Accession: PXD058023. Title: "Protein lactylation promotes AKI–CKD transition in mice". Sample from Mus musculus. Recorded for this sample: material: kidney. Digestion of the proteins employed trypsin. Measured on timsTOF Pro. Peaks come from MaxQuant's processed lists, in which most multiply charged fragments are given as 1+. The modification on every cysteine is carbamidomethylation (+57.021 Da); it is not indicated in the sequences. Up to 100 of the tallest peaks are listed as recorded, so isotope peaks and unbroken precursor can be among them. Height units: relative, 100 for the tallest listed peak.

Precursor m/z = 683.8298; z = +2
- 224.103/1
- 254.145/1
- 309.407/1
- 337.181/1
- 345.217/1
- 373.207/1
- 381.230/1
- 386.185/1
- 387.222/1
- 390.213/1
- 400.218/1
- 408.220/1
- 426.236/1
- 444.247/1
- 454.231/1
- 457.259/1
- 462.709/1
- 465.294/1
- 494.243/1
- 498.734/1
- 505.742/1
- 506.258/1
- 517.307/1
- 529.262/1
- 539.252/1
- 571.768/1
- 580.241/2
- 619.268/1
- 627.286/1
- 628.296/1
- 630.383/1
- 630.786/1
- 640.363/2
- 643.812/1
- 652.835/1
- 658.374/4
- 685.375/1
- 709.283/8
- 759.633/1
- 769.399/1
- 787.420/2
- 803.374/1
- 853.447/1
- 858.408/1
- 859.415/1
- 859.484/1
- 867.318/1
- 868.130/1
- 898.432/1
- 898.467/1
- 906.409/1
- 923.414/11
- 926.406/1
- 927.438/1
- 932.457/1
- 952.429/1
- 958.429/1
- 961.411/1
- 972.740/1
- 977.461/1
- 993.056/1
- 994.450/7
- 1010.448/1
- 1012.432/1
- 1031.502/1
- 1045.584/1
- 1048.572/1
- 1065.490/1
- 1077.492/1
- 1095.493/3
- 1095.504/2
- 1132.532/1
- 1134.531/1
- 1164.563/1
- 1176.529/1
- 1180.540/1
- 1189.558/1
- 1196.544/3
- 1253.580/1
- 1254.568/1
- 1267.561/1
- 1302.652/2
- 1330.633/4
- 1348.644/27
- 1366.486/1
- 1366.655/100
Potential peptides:
- LGTTAK[hydroxyisobutyryl]EEM[Oxidation]ER, 0.90
PTMs: hydroxyisobutyrylation on K6 and oxidation on M9
Backbone bonds with an ion: 7 of 10
Protein match: Succinate dehydrogenase cytochrome b560 subunit, mitochondrial (Sdhc, Q9CZB0)
Location: 30-40
Precursor neutral mass: 1365.645 Da
Peptide ends: one end was not made by the enzyme
Order taken from the database: E8-R11
Interpreted peaks:
b4	373.207
int(TAK[hydroxyisobutyryl])	387.222
b5-H2O	426.236
b5	444.247
y8-H2O^2	539.252
y4	580.241
y10^2	627.286
a6	630.383
b6-H2O	640.363
b6	658.374
y5	709.283
b7	787.420
y6-CH4SO	859.415
y6	923.414
y7	994.450
y8-CH4SO	1031.502
y8-H2O	1077.492
y8	1095.504
y9	1196.544
y10	1253.580
prec	1366.655